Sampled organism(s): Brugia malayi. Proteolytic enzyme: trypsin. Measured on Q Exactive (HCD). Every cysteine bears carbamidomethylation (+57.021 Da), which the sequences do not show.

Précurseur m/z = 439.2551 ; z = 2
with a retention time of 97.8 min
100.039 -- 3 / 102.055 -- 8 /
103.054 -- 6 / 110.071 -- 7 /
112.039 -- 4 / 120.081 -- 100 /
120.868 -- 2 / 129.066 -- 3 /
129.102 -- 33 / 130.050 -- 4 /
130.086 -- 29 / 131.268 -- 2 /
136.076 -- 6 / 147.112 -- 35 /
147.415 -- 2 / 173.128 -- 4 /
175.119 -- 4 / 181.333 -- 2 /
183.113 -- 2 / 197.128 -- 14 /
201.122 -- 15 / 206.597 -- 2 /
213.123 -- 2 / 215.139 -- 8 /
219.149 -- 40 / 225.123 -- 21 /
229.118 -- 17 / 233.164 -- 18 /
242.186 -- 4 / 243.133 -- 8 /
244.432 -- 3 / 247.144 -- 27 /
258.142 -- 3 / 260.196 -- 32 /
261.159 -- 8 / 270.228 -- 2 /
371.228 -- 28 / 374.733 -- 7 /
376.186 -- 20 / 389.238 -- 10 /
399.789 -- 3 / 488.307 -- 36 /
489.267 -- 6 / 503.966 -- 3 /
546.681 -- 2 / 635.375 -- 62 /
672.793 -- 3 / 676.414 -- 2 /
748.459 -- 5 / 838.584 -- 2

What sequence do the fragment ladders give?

Taking the precursor at m/z 439.2551 with its charge of 2+, we get a neutral mass of 876.496 Da.

y ladder, read from the C-terminal end, beginning with water plus a proton (19.018):
y1 147.112: +128.094 = K
y2 260.196: +113.084 = L/I
y3 389.238: +129.042 = E
y4 488.307: +99.069 = V
y5 635.375: +147.068 = F
y6 748.459: +113.084 = L/I
Step from the last y ion to MH+: 129.04 = a gap consistent with E

The b ladder begins at 1.007 (a proton) and is read from the N-terminus:
b1 130.050: +129.043 = a gap consistent with E
b2 243.133: +113.083 = L/I
b4 489.267: +246.134 = a gap, perhaps F + V
Remaining mass between the last b ion and MH+ - H2O: 370.23 = a gap of unknown composition

Putting the steps together: [gap 129.043]LFVELK. This is not a full sequence. L stands for leucine or isoleucine, which have the same mass.

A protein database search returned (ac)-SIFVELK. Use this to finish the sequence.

(ac)-S accounts for the 129.043 gap (calc. 129.043).
Total: 876.496 Da calculated, 876.496 Da from the precursor.

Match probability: 0.99
Explained peaks:
147.112 → y1
260.196 → y2
389.238 → y3
488.307 → y4
635.375 → y5
748.459 → y6
374.733 → y6 2+
130.050 → b1
243.133 → b2
489.267 → b4
129.102 → y1-H2O
130.086 → y1-NH3
242.186 → y2-H2O
371.228 → y3-H2O
225.123 → b2-H2O
102.055 → a1
215.139 → a2
201.122 → internal-VE-CO
219.149 → internal-FV-CO
229.118 → internal-VE
233.164 → internal-IF-CO
247.144 → internal-FV
261.159 → internal-IF
376.186 → internal-FVE
120.081 → Imm-F